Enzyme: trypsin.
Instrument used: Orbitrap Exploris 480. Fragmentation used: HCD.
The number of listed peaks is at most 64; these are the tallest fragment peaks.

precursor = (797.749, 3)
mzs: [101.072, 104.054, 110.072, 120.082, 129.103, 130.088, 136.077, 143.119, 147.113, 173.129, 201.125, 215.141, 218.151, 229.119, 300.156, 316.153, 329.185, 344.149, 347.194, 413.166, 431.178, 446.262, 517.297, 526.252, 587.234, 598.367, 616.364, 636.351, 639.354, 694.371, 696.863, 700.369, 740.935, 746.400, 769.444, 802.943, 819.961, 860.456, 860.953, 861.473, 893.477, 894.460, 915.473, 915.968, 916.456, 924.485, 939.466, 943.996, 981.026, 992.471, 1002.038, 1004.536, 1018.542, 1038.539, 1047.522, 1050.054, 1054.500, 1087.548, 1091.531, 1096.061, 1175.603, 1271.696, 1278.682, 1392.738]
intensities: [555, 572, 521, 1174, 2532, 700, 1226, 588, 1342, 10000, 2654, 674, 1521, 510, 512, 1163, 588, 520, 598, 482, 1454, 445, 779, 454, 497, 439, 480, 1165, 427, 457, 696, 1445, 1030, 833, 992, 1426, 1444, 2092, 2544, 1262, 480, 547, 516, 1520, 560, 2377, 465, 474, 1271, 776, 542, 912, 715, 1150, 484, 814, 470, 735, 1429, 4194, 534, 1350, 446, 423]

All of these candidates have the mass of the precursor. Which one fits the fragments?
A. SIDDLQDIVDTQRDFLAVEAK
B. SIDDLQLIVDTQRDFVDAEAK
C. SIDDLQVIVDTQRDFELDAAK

Answer: A
How many b and y ions match? 19 for A, 12 for B and 12 for C.

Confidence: 0.99
Labelled peaks: 147.113 is y1, 218.151 is y2, 347.194 is y3, 446.262 is y4, 517.297 is y5, 639.354 is y11²⁺, 1392.738 is y12, 696.863 is y12²⁺, 746.400 is y13²⁺, 802.943 is y14²⁺, 860.456 is y15²⁺, 924.485 is y16²⁺, 981.026 is y17²⁺, 1038.539 is y18²⁺, 1096.061 is y19²⁺, 201.125 is b2, 316.153 is b3, 431.178 is b4, 1087.548 is b19²⁺, 129.103 is y1-H2O, 130.088 is y1-NH3, 329.185 is y3-H2O, 915.473 is y16-H2O²⁺, 915.968 is y16-NH3²⁺, 413.166 is b4-H2O, 526.252 is b5-H2O, 173.129 is a2, 229.119 is internal ID, 300.156 is internal AVE, 344.149 is internal IDD, 101.072 is Imm-Q, 120.082 is Imm-F, 860.953 is y15²⁺ iso1